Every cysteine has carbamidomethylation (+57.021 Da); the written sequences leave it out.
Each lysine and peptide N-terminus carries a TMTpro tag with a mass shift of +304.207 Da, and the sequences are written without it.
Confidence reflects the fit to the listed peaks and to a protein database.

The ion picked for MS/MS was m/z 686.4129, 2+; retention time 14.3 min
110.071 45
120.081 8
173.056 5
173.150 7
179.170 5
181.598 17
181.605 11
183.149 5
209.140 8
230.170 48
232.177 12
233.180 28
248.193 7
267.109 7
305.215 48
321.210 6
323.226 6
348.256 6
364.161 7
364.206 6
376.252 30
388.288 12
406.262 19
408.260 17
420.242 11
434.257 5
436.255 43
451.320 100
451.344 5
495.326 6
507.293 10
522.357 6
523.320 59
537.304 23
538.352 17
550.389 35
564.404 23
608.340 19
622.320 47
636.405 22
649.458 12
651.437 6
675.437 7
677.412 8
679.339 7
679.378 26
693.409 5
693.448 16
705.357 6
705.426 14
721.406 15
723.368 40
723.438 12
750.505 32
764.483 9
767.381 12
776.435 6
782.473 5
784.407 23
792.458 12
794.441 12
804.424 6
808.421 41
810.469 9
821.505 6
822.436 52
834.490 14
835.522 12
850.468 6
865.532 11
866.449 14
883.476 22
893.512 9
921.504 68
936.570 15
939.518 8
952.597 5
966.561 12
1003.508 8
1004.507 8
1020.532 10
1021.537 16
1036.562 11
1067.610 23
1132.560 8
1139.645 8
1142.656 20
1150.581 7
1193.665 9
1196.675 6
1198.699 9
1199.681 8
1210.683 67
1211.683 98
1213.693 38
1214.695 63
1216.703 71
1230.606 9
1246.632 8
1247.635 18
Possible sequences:
1. TMAAEIK: secure
Modifications: only the fixed ones | Molecular formula: C48[13C]14H108N10[15N]4O17S | Theoretical neutral mass: 1370.8089 Da | Share of listed intensity explained: 23% | Bonds covered: 6 of 6 | Precursor neutral mass: 1370.811 Da | Specificity: one end was not made by the enzyme | Residues the ladder does not order: none
Peaks accounted for:
451.320 → y1
564.404 → y2
693.448 → y3
764.483 → y4
835.522 → y5
966.561 → y6
406.262 → b1
537.304 → b2
608.340 → b3
679.378 → b4
808.421 → b5
921.504 → b6
675.437 → y3-H2O
893.512 → a6
677.412 → precursor-H2O++
305.215 → intact tag

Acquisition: The sample material stems from Mus musculus. Sample details: multiplex: pooled TMTpro-16plex channels of mixed experimental conditions. The enzyme used for digestion was trypsin. Measured on Orbitrap Eclipse (HCD).